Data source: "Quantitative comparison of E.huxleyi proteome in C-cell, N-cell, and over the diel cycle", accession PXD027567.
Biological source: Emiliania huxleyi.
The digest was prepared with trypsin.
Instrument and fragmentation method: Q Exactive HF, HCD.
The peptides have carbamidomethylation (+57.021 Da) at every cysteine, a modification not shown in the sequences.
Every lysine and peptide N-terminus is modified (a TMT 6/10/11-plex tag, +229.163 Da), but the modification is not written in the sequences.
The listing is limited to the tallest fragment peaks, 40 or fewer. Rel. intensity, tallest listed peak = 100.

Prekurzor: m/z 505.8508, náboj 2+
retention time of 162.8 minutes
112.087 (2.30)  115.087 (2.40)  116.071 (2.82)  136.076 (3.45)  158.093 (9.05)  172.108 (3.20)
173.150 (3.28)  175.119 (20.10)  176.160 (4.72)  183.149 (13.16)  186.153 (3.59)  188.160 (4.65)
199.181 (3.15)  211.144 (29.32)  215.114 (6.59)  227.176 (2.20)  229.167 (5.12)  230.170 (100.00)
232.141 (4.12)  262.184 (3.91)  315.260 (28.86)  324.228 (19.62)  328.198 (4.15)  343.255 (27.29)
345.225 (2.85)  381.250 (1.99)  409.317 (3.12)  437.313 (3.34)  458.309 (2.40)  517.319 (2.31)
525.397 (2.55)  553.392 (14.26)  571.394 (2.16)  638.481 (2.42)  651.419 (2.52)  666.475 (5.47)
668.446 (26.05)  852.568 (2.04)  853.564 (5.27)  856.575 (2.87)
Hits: {"IPLIIGR": "90%", "LPILLGR": "10%"}
Modified residues: only the fixed ones; Calculated mass: 1009.6851 Da; Precursor mass error: +1.9 ppm; Bonds covered: 6 of 6; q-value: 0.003; Neutral mass: 1009.687 Da
Fragment assignments for the leading candidate:
whole tag: 230.170
internal PL: 211.144
a1: 315.260
b1: 343.255
y6: 668.446
y1: 175.119
internal PLI: 324.228
b3: 553.392
internal PL-CO: 183.149
y1-NH3: 158.093
y2-NH3: 215.114
b4: 666.475
y3-NH3: 328.198
y2: 232.141
internal PLII: 437.313
internal LI-CO: 199.181
y3: 345.225
a3: 525.397
y6-NH3: 651.419
a4: 638.481
y4: 458.309
immonium R-NH3: 112.087
internal LI: 227.176
y5: 571.394